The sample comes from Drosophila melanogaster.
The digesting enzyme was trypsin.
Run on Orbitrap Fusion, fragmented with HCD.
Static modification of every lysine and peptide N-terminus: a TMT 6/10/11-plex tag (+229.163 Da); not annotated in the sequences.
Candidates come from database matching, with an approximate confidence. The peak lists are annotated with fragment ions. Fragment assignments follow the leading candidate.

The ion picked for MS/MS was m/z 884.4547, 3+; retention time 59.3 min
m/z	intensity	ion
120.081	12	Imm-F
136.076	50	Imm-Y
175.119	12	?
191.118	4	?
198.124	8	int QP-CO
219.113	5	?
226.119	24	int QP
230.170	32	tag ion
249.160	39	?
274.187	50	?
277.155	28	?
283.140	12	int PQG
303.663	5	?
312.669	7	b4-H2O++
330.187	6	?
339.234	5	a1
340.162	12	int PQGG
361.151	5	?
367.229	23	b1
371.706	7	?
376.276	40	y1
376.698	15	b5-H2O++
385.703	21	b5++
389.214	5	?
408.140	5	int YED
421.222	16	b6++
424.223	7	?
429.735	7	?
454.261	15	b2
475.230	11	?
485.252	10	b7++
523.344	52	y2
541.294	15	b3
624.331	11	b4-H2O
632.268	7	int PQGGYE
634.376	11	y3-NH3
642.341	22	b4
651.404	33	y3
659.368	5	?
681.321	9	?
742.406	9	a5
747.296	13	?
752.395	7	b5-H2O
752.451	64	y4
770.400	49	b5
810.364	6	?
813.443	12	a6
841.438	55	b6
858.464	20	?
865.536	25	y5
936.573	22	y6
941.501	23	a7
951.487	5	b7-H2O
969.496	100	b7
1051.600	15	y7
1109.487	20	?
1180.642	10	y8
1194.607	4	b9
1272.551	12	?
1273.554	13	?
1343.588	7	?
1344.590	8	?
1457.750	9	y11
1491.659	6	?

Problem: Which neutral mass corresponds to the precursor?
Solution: The m/z less the proton mass (1.00728), all multiplied by 3, is 2650.342 Da.

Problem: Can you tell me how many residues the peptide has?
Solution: 20 residues.

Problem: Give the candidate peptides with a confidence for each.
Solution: HSSTQAQPQGGYEDALTQFK
How sure: 0.99

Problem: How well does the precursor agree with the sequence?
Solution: m/z (calc) = 884.4537; error = +1.1 ppm.

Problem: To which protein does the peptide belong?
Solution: Short stop, isoform A (shot, A1Z9J1), residues 124 to 143.

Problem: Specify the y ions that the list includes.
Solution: y1, y2, y3, y4, y5, y6, y7, y8 and y11.